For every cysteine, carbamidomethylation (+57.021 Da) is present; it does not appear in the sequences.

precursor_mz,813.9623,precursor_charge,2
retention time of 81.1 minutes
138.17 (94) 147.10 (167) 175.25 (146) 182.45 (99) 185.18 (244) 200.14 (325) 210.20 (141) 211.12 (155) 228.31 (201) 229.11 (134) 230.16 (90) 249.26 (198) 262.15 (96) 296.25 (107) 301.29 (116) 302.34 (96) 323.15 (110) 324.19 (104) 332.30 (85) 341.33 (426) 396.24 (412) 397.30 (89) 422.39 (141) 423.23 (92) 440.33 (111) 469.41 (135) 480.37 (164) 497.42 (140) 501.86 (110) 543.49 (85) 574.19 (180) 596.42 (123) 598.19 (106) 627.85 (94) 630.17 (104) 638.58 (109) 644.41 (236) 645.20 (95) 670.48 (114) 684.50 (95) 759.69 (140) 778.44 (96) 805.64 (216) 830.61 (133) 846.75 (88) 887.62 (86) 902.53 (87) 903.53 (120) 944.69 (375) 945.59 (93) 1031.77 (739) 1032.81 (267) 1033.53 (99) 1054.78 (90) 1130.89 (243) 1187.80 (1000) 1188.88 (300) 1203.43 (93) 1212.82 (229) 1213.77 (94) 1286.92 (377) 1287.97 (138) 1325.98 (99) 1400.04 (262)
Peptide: QVLVGVSGGADSVGLLR 99%
Elemental formula: C70H123N21O23
Calculated mass: 1625.9101 Da
Bond coverage: 10 of 16
Protein match: tRNA(Ile)-lysidine synthase (tilS, Q9RV23)
Order not shown by the fragments: Q1-V2, D11-L16
What each peak is:
175.25 y1
200.14 a2
210.20 b2-H2O
228.31 b2
341.33 b3
422.39 b4-H2O
440.33 b4
469.41 a5
480.37 b5-NH3
497.42 b5
596.42 b6
759.69 y7
830.61 y8
887.62 y9
944.69 y10
945.59 y10 isotope
1031.77 y11
1032.81 y11 isotope
1130.89 y12
1187.80 y13
1188.88 y13 isotope
1286.92 y14
1287.97 y14 isotope
1400.04 y15

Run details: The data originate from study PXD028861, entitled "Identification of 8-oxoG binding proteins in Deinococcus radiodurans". The sample under study is from Deinococcus radiodurans R1 = ATCC 13939 = DSM 20539. Sample details: strain: R1 (ATCC 13939); material: whole-cell lysate; genotype: wild type; treatment: 8-oxoG-modified RNA bait; medium: TGY; time: harvested at OD600 0.8; extract: RNA affinity pull-down eluate. The proteins had been digested by trypsin. Fragmentation by HCD. Fragment tolerance: 0.5 m/z.